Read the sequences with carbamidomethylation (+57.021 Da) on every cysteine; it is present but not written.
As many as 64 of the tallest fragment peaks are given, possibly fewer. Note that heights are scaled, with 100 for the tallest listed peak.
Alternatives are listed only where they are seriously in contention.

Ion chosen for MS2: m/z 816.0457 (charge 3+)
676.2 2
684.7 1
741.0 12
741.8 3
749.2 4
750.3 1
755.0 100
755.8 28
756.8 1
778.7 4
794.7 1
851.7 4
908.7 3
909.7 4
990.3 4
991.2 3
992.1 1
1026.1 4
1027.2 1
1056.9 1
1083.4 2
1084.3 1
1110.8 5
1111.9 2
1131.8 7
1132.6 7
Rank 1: LAPDAYNNQIEYEHRAPECR
Confidence: 90%
Molecular formula: C104H156N32O35S; From protein: Methylcytosine dioxygenase TET2 (TET2, Q6N021); Protein positions: 1340-1359; Species: Homo sapiens; Order taken from the database: L1-A2, P3-N7, N8-R20
Interpreted peaks:
* 851.7 = y13++
* 1131.8 = y18++
* 755.0 = y18+++

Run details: Enzyme used for proteolysis: trypsin. Instrument = LTQ Orbitrap Elite; fragmentation = CID. Fragments were measured at unit resolution, so match them within 0.5 m/z.